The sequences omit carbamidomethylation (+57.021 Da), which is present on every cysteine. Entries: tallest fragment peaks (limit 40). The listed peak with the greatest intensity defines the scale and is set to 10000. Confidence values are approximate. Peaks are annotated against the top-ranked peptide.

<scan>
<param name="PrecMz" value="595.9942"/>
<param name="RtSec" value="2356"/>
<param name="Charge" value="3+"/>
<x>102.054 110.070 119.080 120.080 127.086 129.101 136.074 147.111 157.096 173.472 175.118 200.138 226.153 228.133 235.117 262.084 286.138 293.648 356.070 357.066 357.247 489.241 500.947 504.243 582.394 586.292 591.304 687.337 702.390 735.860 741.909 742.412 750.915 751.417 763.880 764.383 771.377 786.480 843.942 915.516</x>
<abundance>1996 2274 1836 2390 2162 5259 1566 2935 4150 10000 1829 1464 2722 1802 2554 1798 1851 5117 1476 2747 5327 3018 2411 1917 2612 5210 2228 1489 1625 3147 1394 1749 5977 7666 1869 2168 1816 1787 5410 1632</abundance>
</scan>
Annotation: 147.111 y1 +K, 357.247 y3 +PL, 582.394 y5 +PK, 786.480 y7 +GF, 915.516 y8 +E, 702.390 y12^2, 750.915 y13^2 +P, 500.947 y13^3, 843.942 y15^2 +GE, 157.096 b2 +VG, 286.138 b3 +E, 763.880 b14^2, 741.909 y13-18^2, 129.101 a2, 226.153 int. PK, 235.117 int. PH, 102.054 imm. E, 110.070 imm. H, 120.080 imm. F, 742.412 y13-18^2 M+1, 751.417 y13^2 M+1, 764.383 b14^2 M+1
Proposed peptide: VGEPHTHLEGFPKPLK [secure]
Calculated monoisotopic mass: 1784.9574 Da | Precursor mass error: +1.9 ppm | Intensity explained: 57% | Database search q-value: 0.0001 | From protein: Warm-temperature acclimation related 65 kDa protein (Wap 65, A0A0U2GRZ6) | Position in protein: 164-179 | Organism: Labeo rohita | Measured neutral mass: 1784.961 Da

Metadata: The biological material was derived from Labeo rohita. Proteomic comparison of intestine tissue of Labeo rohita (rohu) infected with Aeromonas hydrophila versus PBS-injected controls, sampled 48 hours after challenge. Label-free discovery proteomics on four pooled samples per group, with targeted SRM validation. enzyme=trypsin. Which instrument and fragmentation? Orbitrap Fusion and HCD.